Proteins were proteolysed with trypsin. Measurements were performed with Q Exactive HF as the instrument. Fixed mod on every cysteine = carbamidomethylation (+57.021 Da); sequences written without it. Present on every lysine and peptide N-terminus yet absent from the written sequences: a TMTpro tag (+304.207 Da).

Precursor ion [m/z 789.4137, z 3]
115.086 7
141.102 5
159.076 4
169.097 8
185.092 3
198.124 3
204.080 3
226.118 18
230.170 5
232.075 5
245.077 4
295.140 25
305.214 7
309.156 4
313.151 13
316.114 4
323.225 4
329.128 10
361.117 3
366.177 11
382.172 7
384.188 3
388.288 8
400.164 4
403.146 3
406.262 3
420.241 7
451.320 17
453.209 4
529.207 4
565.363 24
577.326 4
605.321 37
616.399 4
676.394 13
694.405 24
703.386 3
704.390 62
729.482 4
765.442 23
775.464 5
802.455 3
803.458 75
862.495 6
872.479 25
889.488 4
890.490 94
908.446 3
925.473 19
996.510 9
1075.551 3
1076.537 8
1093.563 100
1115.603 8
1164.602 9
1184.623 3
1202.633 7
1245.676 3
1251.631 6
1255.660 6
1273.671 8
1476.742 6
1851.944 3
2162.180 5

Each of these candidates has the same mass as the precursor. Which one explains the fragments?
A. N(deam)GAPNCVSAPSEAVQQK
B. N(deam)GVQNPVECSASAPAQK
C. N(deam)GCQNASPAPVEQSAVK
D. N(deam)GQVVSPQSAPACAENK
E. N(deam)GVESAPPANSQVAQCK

D; N(deam)GQVVSPQSAPACAENK. A count of matched b and y ions gives 2 for A, 3 for B, 2 for C, 18 for D and 2 for E.

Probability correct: 0.99
Peaks accounted for:
| m/z | ion |
|---|---|
| 141.10 | AP-CO internal |
| 159.08 | SA internal |
| 169.10 | AP internal |
| 185.09 | SP internal |
| 198.12 | PQ-CO internal |
| 204.08 | AC-CO internal |
| 226.12 | PQ internal |
| 232.08 | AC internal |
| 295.14 | SPQ-H2O internal |
| 305.21 | whole tag |
| 313.15 | SPQ internal |
| 329.13 | PAC internal |
| 361.12 | CAE internal |
| 384.19 | PQSA internal |
| 400.16 | APAC internal |
| 420.24 | b1 |
| 451.32 | y1 |
| 529.21 | PACAE internal |
| 565.36 | y2 |
| 577.33 | a3 |
| 605.32 | b3 |
| 676.39 | y3-H2O |
| 694.41 | y3 |
| 704.39 | b4 |
| 765.44 | y4 |
| 775.46 | a5 |
| 803.46 | b5 |
| 862.50 | a6 |
| 872.48 | b6-H2O |
| 890.49 | b6 |
| 908.45 | y5-NH3 |
| 925.47 | y5 |
| 996.51 | y6 |
| 1075.55 | y7-H2O |
| 1076.54 | y7-NH3 |
| 1093.56 | y7 |
| 1115.60 | b8 |
| 1164.60 | y8 |
| 1184.62 | b9-H2O |
| 1202.63 | b9 |
| 1245.68 | a10 |
| 1251.63 | y9 |
| 1255.66 | b10-H2O |
| 1273.67 | b10 |
| 1476.74 | y11 |